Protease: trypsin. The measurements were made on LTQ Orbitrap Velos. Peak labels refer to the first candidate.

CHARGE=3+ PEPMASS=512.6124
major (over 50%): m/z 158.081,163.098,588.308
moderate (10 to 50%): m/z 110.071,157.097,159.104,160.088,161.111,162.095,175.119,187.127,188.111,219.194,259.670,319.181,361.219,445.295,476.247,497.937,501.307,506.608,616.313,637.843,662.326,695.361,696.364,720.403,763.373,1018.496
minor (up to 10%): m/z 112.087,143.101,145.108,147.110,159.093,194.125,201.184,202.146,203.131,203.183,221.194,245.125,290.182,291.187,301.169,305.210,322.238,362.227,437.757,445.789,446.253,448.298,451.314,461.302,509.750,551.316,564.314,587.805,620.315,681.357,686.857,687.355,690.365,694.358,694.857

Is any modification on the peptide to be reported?
Yes, the peptide bears an iTRAQ 8-plex tag on the N-terminus.

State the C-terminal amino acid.
The residue is arginine (R).

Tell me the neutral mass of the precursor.
1534.815 Da, i.e. (m/z − 1.00728) × 3.

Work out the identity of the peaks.
175.12,y1
361.22,y3
476.25,y4
662.33,y5
763.37,y6
1018.50,y9
509.75,y9++
587.81,y10++
259.67,b2++
437.76,b6++
588.31,b8++
637.84,b9++
681.36,b10++
245.13,y2-NH3
501.31,b2-NH3
506.61,parent-H2O+++
112.09,imm. R-NH3
159.09,imm. W
305.21,intact tag

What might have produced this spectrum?
(itraq8)-GRPGTTWDVSR
Estimated confidence: confident